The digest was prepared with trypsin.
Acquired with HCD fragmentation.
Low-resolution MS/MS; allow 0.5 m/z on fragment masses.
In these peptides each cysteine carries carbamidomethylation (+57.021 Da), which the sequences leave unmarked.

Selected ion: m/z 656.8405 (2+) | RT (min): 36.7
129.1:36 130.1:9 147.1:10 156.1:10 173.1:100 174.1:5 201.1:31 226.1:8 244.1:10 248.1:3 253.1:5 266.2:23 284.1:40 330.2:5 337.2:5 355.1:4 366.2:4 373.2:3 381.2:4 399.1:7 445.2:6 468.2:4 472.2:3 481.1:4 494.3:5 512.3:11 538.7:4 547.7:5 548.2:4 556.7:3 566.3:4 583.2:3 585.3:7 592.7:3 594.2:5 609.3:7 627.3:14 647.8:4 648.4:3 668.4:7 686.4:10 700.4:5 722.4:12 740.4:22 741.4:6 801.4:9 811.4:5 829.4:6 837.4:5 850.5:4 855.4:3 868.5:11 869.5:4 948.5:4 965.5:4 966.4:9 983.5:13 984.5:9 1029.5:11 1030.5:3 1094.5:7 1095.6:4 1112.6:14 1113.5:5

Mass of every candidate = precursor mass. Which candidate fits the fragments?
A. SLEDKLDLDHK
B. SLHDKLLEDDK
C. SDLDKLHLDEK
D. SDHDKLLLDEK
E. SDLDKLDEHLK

A
Counting the matched b and y ions gives 16 for A, 4 for B, 2 for C, 3 for D and 2 for E.

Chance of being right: 99%
Annotated peaks: 147.1 y1, 284.1 y2, 399.1 y3, 512.3 y4, 627.3 y5, 740.4 y6, 868.5 y7, 983.5 y8, 1112.6 y9, 201.1 b2, 330.2 b3, 445.2 b4, 686.4 b6, 801.4 b7, 1029.5 b9, 129.1 y1-H2O, 266.2 y2-H2O, 381.2 y3-H2O, 494.3 y4-H2O, 609.3 y5-H2O, 722.4 y6-H2O, 850.5 y7-H2O, 965.5 y8-H2O, 966.4 y8-NH3, 1094.5 y9-H2O, 668.4 b6-H2O, 173.1 a2, 741.4 y6 13C, 869.5 y7 13C, 984.5 y8 13C, 1030.5 b9 13C, 1113.5 y9 13C